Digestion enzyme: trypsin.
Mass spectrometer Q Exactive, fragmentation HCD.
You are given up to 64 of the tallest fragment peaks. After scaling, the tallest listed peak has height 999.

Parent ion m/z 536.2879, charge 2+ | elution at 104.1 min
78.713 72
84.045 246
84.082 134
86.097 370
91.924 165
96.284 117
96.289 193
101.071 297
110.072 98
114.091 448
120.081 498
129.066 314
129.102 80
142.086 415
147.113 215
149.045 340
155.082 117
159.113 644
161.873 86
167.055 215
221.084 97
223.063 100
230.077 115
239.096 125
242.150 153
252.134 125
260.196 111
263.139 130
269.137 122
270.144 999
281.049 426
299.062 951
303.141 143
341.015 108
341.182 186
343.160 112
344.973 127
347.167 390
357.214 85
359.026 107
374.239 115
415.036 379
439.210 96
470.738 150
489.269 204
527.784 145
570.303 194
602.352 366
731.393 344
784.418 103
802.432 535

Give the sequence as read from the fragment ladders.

The precursor, m/z 536.2879 with charge state 2+, has neutral mass 1070.561 Da.

With water plus a proton (19.018) as the starting point, the y ladder from the C-terminus reads:
y1 147.113: +128.095 = K
y2 260.196: +113.083 = L/I
y3 374.239: +114.043 = N
y4 489.269: +115.030 = D
y5 602.352: +113.083 = L/I
y6 731.393: +129.041 = E
y7 802.432: +71.039 = A
The whole peptide (MH+) lies 269.14 above the last y ion, matching a gap of unknown composition

Take a proton (1.007) as the start and read the b series from the N-terminus:
b1 142.086: +141.079 = L/I with the terminal +27.99
b2 270.144: +128.058 = Q
b3 341.182: +71.038 = A

The matched peptide reads [Formyl]-LQAEIDNIK and has a calculated mass of 1070.561 Da. Caveat: nothing in these steps tells L from I.

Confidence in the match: 0.90
Peak identities:
  84.05 imm. E-H2O
  84.08 imm. K-NH3
  86.10 imm. L/I
  101.07 imm. Q
  114.09 a1
  129.10 y1-H2O
  142.09 b1
  147.11 y1
  242.15 a2
  252.13 b2-H2O
  260.20 y2
  270.14 b2
  341.18 b3
  343.16 int. IDN
  357.21 y3-NH3
  374.24 y3
  489.27 y4
  602.35 y5
  731.39 y6
  784.42 y7-H2O
  802.43 y7